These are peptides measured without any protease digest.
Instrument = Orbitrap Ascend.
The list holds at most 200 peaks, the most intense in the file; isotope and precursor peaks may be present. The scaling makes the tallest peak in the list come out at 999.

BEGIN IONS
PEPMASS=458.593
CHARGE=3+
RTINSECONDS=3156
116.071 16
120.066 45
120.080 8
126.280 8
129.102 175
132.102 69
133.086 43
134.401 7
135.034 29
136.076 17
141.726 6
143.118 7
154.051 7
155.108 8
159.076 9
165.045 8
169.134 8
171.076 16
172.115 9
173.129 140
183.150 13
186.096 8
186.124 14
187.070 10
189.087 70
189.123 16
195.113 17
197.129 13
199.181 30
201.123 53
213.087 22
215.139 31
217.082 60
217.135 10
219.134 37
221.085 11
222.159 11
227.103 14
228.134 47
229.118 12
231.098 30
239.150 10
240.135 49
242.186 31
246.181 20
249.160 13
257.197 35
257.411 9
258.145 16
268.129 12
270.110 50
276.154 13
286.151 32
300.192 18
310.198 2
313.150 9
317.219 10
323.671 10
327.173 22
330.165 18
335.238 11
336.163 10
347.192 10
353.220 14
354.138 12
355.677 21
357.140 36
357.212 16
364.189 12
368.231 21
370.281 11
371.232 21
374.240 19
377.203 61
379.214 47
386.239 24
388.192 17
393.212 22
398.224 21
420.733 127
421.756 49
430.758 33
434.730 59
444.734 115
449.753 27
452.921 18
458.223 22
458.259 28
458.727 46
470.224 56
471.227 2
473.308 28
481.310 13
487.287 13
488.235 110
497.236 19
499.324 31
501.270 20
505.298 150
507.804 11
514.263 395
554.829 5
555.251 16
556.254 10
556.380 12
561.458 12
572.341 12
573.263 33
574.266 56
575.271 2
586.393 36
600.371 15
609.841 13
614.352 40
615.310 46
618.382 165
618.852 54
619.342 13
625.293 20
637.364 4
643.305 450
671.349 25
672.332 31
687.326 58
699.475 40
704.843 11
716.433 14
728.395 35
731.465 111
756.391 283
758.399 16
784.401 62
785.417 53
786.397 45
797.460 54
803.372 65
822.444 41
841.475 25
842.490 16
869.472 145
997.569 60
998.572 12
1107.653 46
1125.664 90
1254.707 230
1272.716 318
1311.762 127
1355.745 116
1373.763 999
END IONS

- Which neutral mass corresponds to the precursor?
  Take the m/z, subtract 1.00728, multiply what remains by 3, and you get 1372.757 Da.

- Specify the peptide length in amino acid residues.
  11 amino acid residues.

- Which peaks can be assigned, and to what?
  m/z 120.066: y1 +T
m/z 377.203: y3 +KE
m/z 505.298: y4 +K
m/z 618.382: y5 +I
m/z 731.465: y6 +L
m/z 430.758: y7^2 +E
m/z 286.151: b2 +RE
m/z 514.263: b4 +ID
m/z 643.305: b5 +E
m/z 756.391: b6 +L
m/z 869.472: b7 +I
m/z 997.569: b8 +K
m/z 1125.664: b9 +K
m/z 1254.707: b10 +E
m/z 231.098: y2-H2O
m/z 487.287: y4-H2O
m/z 600.371: y5-H2O
m/z 421.756: y7-H2O^2
m/z 497.236: b4-NH3
m/z 625.293: b5-H2O
m/z 313.150: b5-H2O^2
m/z 1107.653: b9-H2O
m/z 618.852: b10-H2O^2
m/z 619.342: b10-NH3^2
m/z 615.310: a5
m/z 728.395: a6
m/z 841.475: a7
m/z 452.921: prec-NH3^3
m/z 1373.763: prec
m/z 368.231: int KKE-H2O
m/z 370.281: int IKK
m/z 386.239: int KKE
m/z 499.324: int IKKE
m/z 998.572: b8 13C

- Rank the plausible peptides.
  REIDELIKKET
Certainty: confident

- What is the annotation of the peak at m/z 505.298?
  The ion y4 accounts for m/z 505.298: the last 4 residues (KKET), charge 1+.

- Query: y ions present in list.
  y1, y3, y4, y5, y6 and y7.